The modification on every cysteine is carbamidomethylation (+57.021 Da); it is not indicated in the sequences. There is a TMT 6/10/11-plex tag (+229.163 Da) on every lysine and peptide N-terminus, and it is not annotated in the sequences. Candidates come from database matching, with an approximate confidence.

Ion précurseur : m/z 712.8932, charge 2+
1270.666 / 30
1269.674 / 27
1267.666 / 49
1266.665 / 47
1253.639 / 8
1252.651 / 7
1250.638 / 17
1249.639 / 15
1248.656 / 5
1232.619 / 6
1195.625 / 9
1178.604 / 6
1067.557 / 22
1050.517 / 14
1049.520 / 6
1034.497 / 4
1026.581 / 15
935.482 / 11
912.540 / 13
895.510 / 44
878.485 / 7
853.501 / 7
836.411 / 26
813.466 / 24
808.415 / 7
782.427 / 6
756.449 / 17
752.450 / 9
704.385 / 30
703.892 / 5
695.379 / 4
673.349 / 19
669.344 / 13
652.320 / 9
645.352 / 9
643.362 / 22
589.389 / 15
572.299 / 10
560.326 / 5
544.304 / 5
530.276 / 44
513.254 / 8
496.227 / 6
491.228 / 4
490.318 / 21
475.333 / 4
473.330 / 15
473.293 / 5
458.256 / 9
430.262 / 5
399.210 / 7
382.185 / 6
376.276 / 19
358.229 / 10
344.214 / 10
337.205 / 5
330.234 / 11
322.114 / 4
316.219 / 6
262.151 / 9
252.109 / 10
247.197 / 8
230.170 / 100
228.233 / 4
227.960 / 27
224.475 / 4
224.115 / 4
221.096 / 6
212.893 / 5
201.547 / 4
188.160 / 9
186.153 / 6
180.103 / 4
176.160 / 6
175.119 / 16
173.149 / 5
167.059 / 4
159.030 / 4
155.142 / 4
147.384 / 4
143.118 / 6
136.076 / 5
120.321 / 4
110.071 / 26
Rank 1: QGDIIGVNHSR
Estimated confidence: confident
PTMs: only the fixed ones
Chemical formula: C57[13C]4H102N19[15N]O19
Mass error: -1.1 ppm
Explained intensity: 43%
Backbone bonds with an ion: 9 of 10
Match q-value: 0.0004
Protein: Probable arginine--tRNA ligase, cytoplasmic (ArgRS, Q9VXN4)
Neutral mass: 1423.772 Da
Identified fragments:
| m/z | ion |
|---|---|
| 110.071 | immonium H |
| 175.119 | y1 |
| 230.170 | whole tag |
| 262.151 | y2 |
| 330.234 | a1 |
| 358.229 | b1 |
| 382.185 | y3-NH3 |
| 399.210 | y3 |
| 496.227 | y4-NH3 |
| 513.254 | y4 |
| 530.276 | b3 |
| 643.362 | b4 |
| 652.320 | y6-NH3 |
| 669.344 | y6 |
| 703.892 | parent-H2O++ |
| 704.385 | parent-NH3++ |
| 756.449 | b5 |
| 782.427 | y7 |
| 813.466 | b6 |
| 878.485 | y8-NH3 |
| 895.510 | y8 |
| 912.540 | b7 |
| 1026.581 | b8 |
| 1067.557 | y10 |

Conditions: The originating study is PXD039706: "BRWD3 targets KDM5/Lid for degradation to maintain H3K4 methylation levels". Derived from Drosophila melanogaster. Experimental condition: material: embryos; time: 18-24 h after egg laying; extract: anti-HA immunoprecipitation; mixed conditions: BRWD3-HA IP and Oregon-R control IP, 3 replicates each. The digesting enzyme was trypsin. MS2 spectra: HCD, acquired on Orbitrap Fusion.